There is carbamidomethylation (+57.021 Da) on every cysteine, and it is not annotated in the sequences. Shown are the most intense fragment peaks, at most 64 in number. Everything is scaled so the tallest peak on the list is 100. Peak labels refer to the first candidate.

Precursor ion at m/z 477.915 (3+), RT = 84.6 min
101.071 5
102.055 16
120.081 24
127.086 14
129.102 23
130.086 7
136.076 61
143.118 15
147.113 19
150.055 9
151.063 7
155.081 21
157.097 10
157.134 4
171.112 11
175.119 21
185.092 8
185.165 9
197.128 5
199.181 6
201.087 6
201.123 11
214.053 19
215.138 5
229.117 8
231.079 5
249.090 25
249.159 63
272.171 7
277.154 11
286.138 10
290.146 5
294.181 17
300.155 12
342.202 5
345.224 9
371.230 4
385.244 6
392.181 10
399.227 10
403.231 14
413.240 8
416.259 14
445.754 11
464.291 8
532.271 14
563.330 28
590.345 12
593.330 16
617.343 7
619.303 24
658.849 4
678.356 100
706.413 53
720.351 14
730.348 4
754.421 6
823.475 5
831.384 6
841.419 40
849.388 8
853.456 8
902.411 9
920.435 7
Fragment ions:
mz,ion
619.303,y5
175.119,y1
102.055,Imm-E
143.118,a2
403.231,y3
532.271,y4
720.351,y6
171.112,b2
399.227,b4
286.138,b3
902.411,y8-H2O
849.388,y7
920.435,y8
831.384,y7-H2O
290.146,y2
371.230,a4
Proposed peptide: VADIIAETSEIDR
Posterior probability: 99%
Modified residues: none | Formula: C60H102N16O24 | Theoretical neutral mass: 1430.7253 Da | Share of listed intensity explained: 20% | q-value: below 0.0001 | Order taken from the database: V1-A2

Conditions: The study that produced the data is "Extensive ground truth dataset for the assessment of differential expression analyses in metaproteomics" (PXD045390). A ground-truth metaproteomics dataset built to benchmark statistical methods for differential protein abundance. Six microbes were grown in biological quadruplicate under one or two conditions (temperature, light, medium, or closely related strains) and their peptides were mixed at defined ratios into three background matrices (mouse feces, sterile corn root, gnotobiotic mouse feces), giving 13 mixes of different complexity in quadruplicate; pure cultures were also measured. The enzyme used for digestion was trypsin. The mass spectrometer used was Orbitrap Exploris 480, with HCD as the fragmentation method.